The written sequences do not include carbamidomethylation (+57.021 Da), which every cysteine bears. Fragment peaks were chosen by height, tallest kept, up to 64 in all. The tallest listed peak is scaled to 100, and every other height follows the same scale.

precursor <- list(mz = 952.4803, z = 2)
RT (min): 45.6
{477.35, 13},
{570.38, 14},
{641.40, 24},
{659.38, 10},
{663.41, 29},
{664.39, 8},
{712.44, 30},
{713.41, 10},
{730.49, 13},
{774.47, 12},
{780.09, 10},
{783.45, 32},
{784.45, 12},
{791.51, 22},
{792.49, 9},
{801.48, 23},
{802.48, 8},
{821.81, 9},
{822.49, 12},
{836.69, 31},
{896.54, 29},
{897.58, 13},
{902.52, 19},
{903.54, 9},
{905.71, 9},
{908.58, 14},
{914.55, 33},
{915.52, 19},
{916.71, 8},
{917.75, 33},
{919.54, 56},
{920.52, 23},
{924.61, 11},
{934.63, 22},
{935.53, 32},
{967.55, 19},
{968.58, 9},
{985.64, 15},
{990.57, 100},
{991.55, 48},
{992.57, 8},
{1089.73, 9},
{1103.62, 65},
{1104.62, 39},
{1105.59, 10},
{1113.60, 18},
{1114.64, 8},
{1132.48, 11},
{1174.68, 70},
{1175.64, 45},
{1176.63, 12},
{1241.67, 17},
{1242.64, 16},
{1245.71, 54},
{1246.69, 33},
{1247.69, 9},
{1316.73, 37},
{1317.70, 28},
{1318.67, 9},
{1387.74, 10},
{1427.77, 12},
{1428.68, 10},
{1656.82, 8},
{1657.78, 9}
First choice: TMLGGGAAAALAQQGESAATK (prob. 99%)
Modified residues: none; Precursor mass error: -0.5 ppm; Bond coverage: 13 of 20; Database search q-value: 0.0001; Species: Chlamydomonas reinhardtii; Order not shown by the fragments: T1-M2, G15-E16, S17-A19, T20-K21
Peak assignments: y5 at 477.35, b7-H2O at 570.38, b8-H2O at 641.40, b8 at 659.38, y7 at 663.41, y7 isotope at 664.39, b9-H2O at 712.44, b9-H2O isotope at 713.41, b9 at 730.49, y8-NH3 at 774.47, y18++ at 780.09, b10-H2O at 783.45, b10-H2O isotope at 784.45, y8 at 791.51, y8 isotope at 792.49, b10 at 801.48, b10 isotope at 802.48, y19++ at 836.69, b11-H2O at 896.54, b11-H2O isotope at 897.58, b11 at 914.55, b11 isotope at 915.52, y9 at 919.54, y9 isotope at 920.52, b12-H2O at 967.55, b12-H2O isotope at 968.58, b12 at 985.64, y10 at 990.57, y10 isotope at 991.55, y11 at 1103.62, y11 isotope at 1104.62, b13 at 1113.60, b13 isotope at 1114.64, y12 at 1174.68, y12 isotope at 1175.64, b14 at 1241.67, b14 isotope at 1242.64, y13 at 1245.71, y13 isotope at 1246.69, y14 at 1316.73, y14 isotope at 1317.70, y15 at 1387.74, b16 at 1427.77, b16 isotope at 1428.68, b19 at 1656.82, b19 isotope at 1657.78

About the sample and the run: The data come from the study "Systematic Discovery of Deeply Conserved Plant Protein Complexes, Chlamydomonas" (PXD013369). The material is from Chlamydomonas reinhardtii. Experimental condition: run type: fraction series; material: whole cells; fraction: 50. The digesting enzyme was trypsin. The spectra were recorded with CID fragmentation. Fragments were measured at unit resolution, so match them within 0.5 m/z.